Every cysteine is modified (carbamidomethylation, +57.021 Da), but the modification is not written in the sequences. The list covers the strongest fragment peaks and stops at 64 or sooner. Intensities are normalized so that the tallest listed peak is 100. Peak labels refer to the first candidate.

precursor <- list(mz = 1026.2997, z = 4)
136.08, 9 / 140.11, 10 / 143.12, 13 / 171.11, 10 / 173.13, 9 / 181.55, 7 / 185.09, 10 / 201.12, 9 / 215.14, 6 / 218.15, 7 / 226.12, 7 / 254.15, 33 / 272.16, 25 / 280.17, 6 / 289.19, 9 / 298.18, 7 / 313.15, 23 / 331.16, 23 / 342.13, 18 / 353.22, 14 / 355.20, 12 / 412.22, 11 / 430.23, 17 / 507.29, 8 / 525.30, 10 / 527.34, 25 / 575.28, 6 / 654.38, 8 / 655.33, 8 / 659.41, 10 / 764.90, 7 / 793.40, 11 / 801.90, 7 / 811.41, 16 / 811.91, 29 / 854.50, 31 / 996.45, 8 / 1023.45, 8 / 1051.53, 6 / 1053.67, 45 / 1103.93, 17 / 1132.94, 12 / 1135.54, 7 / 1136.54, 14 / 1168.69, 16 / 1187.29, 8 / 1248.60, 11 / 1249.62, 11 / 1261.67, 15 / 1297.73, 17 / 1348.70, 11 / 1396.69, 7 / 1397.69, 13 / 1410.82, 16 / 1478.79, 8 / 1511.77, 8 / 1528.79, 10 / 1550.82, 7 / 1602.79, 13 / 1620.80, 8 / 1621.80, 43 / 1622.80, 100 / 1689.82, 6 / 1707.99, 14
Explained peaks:
136.08,imm. Y
143.12,a2
171.11,b2
201.12,y2-NH3
218.15,y2
254.15,b3-H2O
272.16,b3
280.17,internal SPL-H2O
289.19,y3
298.18,internal SPL
342.13,internal PED
353.22,b4-H2O
355.20,internal SPLG
525.30,b6-H2O
527.34,y9^2+
655.33,internal PSLLED
659.41,y6
793.40,b8
854.50,y15^2+
1053.67,y9
1103.93,y29^3+
1132.94,y30^3+
1168.69,y10
1187.29,y31^3+
1297.73,y11
1410.82,y12
1707.99,y15
ID: GITVTAYSPLGSPDRPWAK(prop)PEDPSLLEDPK(prop)IKEIAAK 35%; or something unlisted 65%

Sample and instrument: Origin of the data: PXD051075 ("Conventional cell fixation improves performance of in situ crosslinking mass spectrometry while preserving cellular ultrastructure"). The study's record names Escherichia coli and Homo sapiens. The proteins had been digested by trypsin. The instrument in this experiment was Orbitrap Eclipse; ions were fragmented by HCD.